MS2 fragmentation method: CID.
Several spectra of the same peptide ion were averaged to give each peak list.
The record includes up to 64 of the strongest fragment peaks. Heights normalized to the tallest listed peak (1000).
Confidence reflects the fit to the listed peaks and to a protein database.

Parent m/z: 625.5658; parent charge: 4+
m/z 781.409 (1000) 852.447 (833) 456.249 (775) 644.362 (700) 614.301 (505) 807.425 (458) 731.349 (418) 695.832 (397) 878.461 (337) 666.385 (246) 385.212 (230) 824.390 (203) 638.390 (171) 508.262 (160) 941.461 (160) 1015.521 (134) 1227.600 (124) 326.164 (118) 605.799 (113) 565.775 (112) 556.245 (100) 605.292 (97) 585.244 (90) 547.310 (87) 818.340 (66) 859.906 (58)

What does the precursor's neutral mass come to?
Applying (m/z − 1.00728) × 4 yields 2498.234 Da.

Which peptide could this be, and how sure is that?
RLDAPLDAWAYPDHAYPTTVAR
Chance of being right: 99%
Could also be: none

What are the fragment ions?
b7+ (781.409), b8+ (852.447), b4+ (456.249), y6+ (644.362), y11++ (614.301), y7+ (807.425), y13++ (731.349), y12++ (695.832), y8+ (878.461), b6+ (666.385), b3+ (385.212), y14++ (824.390), a6+ (638.390), y9++ (508.262), y9+ (1015.521), y11+ (1227.600), PLD internal (326.164), y11-H2O++ isotope (605.799), y10++ (565.775), y11-H2O++ (605.292), y5+ (547.310), y15++ (859.906)

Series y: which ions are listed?
y5, y6, y7, y8, y9, y10, y11, y12, y13, y14 and y15.